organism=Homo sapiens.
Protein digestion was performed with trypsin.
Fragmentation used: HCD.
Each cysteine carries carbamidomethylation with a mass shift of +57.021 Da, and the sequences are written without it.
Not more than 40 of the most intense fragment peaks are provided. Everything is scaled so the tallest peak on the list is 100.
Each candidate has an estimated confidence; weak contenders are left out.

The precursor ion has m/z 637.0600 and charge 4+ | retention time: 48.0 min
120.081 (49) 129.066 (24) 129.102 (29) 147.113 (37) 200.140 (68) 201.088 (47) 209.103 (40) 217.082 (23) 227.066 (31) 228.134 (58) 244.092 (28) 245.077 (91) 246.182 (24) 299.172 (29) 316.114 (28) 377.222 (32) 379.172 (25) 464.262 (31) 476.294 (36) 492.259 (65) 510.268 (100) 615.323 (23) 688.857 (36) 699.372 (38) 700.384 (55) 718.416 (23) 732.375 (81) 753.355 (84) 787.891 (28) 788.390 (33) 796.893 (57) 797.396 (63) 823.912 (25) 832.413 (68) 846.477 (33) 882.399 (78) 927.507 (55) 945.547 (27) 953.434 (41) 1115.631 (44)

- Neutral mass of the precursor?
  2544.211 Da, the result of (m/z minus 1.00728) times 4.

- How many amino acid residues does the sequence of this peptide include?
  It contains 22 residues.

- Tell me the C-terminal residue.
  K = lysine.

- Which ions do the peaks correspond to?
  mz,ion
147.113,y1 +K
246.182,y2 +V
377.222,y3 +M
476.294,y4 +V
718.416,y6 +LE
846.477,y7 +Q
945.547,y8 +V
615.323,y10^2 +M[+15.9949]H
688.857,y11^2 +F
732.375,y12^2 +S
796.893,y13^2 +E
832.413,y14^2 +A
209.103,b2 +AH
510.268,b5 +STL
753.355,b7 +QD
882.399,b8 +E
953.434,b9 +A
129.102,y1-H2O
787.891,y13-H2O^2
788.390,y13-NH3^2
379.172,b4-H2O
492.259,b5-H2O
200.140,int(VQ-CO)
201.088,int(EA)
217.082,int(ES)
227.066,int(DE-H2O)
228.134,int(VQ)
244.092,int(QD)
245.077,int(DE)
316.114,int(DEA)
120.081,imm(F)
797.396,y13^2 M+1

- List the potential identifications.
    AHSTLQDEAESFM[+15.9949]HVQLEVMVK 0.99

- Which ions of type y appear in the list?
  y1, y2, y3, y4, y6, y7, y8, y10, y11, y12, y13 and y14.